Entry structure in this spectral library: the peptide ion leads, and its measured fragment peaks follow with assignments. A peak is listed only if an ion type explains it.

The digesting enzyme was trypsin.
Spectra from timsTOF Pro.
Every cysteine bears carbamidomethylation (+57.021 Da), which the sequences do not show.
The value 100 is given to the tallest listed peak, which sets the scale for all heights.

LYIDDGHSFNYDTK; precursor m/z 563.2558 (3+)
248.161|18 y2
540.206|19 int. FNYD
592.250|23 y10++
640.288|46 y5
649.770|19 y11++
706.307|24 y12++
770.339|31 y6-NH3
787.356|37 y6
874.393|100 y7
1011.457|84 y8
1068.473|17 y9
Confidence in the match: 0.99

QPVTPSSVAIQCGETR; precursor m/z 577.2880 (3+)
276.163|4 y2
325.186|3 b3
347.101|5 int. CGE
371.190|6 int. PSSV
408.223|13 b4-H2O
409.205|29 b4-NH3
426.240|6 b4
444.216|5 y4-H2O
462.229|25 y4
592.309|11 b6-H2O
593.292|10 b6-NH3
605.231|26 y5-NH3
622.258|64 y5
679.341|36 b7-H2O
697.343|17 b7
732.304|5 y6-H2O
733.291|38 y6-NH3
750.315|100 y6
768.417|4 a8
778.407|16 b8-H2O
796.421|7 b8
839.454|3 a9
849.445|19 b9-H2O
863.396|39 y7
867.453|19 b9
934.442|34 y8
Confidence in the match: 0.99